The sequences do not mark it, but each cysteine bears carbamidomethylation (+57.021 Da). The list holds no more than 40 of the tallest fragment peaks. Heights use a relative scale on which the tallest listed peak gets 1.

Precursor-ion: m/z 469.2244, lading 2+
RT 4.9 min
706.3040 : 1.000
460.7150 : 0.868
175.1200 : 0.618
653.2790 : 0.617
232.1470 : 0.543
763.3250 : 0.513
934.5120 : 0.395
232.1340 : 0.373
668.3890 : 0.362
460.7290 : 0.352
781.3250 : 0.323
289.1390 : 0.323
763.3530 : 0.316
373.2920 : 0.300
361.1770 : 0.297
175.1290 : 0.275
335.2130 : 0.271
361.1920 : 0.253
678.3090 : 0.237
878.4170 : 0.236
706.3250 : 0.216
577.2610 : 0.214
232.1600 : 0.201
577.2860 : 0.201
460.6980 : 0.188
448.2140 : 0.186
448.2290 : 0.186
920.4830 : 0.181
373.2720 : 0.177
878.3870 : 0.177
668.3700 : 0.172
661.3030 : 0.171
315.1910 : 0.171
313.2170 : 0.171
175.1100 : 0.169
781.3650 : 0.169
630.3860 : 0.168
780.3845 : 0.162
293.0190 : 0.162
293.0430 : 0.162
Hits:
1) RQYEEGR - 95%
Formula: C38H60N14O14 | Theoretical neutral mass: 936.4413 Da | Backbone bonds with an ion: 5 of 6 | Protein match: Ketol-acid reductoisomerase (NADP(+)) (ilvC, A0A423UYU1) | Protein's organism: Streptomyces globisporus | Observed mass: 936.434 Da | Order not shown by the fragments: R1-Q2
Assignments:
706.3040 : 1.000 [unknown]
460.7150 : 0.868 [p-NH3++]
175.1200 : 0.618 [y1]
653.2790 : 0.617 [y5]
232.1470 : 0.543 [unknown]
763.3250 : 0.513 [b6]
934.5120 : 0.395 [unknown]
232.1340 : 0.373 [unknown]
668.3890 : 0.362 [unknown]
460.7290 : 0.352 [unknown]
781.3250 : 0.323 [unknown]
289.1390 : 0.323 [b4++]
763.3530 : 0.316 [unknown]
373.2920 : 0.300 [unknown]
361.1770 : 0.297 [y3]
175.1290 : 0.275 [unknown]
335.2130 : 0.271 [unknown]
361.1920 : 0.253 [unknown]
678.3090 : 0.237 [unknown]
878.4170 : 0.236 [unknown]
706.3250 : 0.216 [b5]
577.2610 : 0.214 [unknown]
232.1600 : 0.201 [unknown]
577.2860 : 0.201 [unknown]
460.6980 : 0.188 [unknown]
448.2140 : 0.186 [unknown]
448.2290 : 0.186 [b3]
920.4830 : 0.181 [unknown]
373.2720 : 0.177 [unknown]
878.3870 : 0.177 [unknown]
668.3700 : 0.172 [unknown]
661.3030 : 0.171 [unknown]
315.1910 : 0.171 [unknown]
313.2170 : 0.171 [unknown]
175.1100 : 0.169 [unknown]
781.3650 : 0.169 [unknown]
630.3860 : 0.168 [unknown]
780.3845 : 0.162 [unknown]
293.0190 : 0.162 [unknown]
293.0430 : 0.162 [unknown]

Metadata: The sample comes from Streptomyces globisporus. Streptomyces isolates from the rhizosphere of wild medicinal plants are screened for novel bioactive compounds, with shotgun proteomics used to support discovery and characterization. Isolates were grown in ISP-4 broth for three days and their intracellular proteins were profiled. The sample: material: mycelium; setting: rhizosphere isolate of wild medicinal plants; medium: ISP-4 broth; time: 3 days growth; extract: intracellular proteins, tryptic digest. The digesting enzyme was trypsin. Tandem mass spectra were obtained on TripleTOF 5600.